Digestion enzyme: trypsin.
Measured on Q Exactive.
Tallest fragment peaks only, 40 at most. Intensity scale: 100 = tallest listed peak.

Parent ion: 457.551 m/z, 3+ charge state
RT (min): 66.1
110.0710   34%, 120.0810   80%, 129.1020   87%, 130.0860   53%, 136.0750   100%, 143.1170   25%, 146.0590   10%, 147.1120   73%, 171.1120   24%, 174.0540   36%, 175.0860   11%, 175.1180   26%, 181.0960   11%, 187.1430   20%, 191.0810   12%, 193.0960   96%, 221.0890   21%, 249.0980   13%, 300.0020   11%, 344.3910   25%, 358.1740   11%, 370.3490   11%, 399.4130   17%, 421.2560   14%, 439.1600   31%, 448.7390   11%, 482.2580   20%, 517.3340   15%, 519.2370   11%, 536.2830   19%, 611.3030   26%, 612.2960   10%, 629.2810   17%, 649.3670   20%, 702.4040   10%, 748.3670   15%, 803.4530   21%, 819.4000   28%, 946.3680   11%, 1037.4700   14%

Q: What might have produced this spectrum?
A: LGYW[+31.9898]AHESTFK - high

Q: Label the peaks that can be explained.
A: imm(H) 110.0710; imm(F) 120.0810; y1-H2O 129.1020; y1-NH3 130.0860; imm(Y) 136.0750; a2 143.1170; y1 147.1120; b2 171.1120; int GYW[+31.9898] 439.1600; y4 482.2580; y8++ 519.2370; y5 611.3030; y10++ 629.2810; y6 748.3670; y7 819.4000; y8 1037.4700

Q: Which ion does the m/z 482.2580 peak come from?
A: m/z 482.2580 corresponds to y4, i.e. the last 4 residues (STFK), charge 1+.

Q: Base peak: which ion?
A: The peak at m/z 136.0750 is the ion imm(Y), which here means the immonium ion of tyrosine.